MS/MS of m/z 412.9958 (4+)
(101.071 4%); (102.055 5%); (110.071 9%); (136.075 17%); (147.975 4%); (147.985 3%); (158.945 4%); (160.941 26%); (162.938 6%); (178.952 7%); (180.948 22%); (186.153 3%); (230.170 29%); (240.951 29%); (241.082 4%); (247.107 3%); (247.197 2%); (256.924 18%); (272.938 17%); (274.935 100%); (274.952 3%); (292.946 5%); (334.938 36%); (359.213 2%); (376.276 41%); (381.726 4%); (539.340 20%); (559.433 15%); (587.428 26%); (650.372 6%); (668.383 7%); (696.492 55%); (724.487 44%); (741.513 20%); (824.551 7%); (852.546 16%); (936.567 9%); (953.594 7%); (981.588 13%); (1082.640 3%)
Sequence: (tmt)-K(tmt)HQEEYK(tmt) [0.99]
PTMs: a TMT 6/10/11-plex tag on the N-terminus, a TMT 6/10/11-plex tag on K1 and a TMT 6/10/11-plex tag on K7 | Formula: C66[13C]12H124N15[15N]3O20 | Monoisotopic mass: 1647.9553 Da | Explained intensity: 49% | Cleavages seen: 6 of 6 | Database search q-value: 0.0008 | Observed mass: 1647.954 Da | Order taken from the database: none
Explained peaks:
(101.071 4%) <imm Q>; (102.055 5%) <imm E>; (110.071 9%) <imm H>; (136.075 17%) <imm Y>; (147.975 4%) <unassigned>; (147.985 3%) <unassigned>; (158.945 4%) <unassigned>; (160.941 26%) <unassigned>; (162.938 6%) <unassigned>; (178.952 7%) <unassigned>; (180.948 22%) <unassigned>; (186.153 3%) <unassigned>; (230.170 29%) <intact tag>; (240.951 29%) <unassigned>; (241.082 4%) <unassigned>; (247.107 3%) <unassigned>; (247.197 2%) <unassigned>; (256.924 18%) <unassigned>; (272.938 17%) <unassigned>; (274.935 100%) <unassigned>; (274.952 3%) <unassigned>; (292.946 5%) <unassigned>; (334.938 36%) <unassigned>; (359.213 2%) <unassigned>; (376.276 41%) <y1>; (381.726 4%) <unassigned>; (539.340 20%) <y2>; (559.433 15%) <a1>; (587.428 26%) <b1>; (650.372 6%) <y3-H2O>; (668.383 7%) <y3>; (696.492 55%) <a2>; (724.487 44%) <b2>; (741.513 20%) <unassigned>; (824.551 7%) <a3>; (852.546 16%) <b3>; (936.567 9%) <unassigned>; (953.594 7%) <a4>; (981.588 13%) <b4>; (1082.640 3%) <unassigned>

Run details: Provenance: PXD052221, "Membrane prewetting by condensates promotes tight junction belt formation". The specimen is from Canis lupus familiaris. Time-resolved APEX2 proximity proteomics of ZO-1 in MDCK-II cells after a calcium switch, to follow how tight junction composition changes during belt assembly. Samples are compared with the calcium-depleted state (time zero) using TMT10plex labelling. Recorded for this sample: strain: MDCK-II. The digestion used trypsin. Spectra were acquired on Orbitrap Fusion Lumos.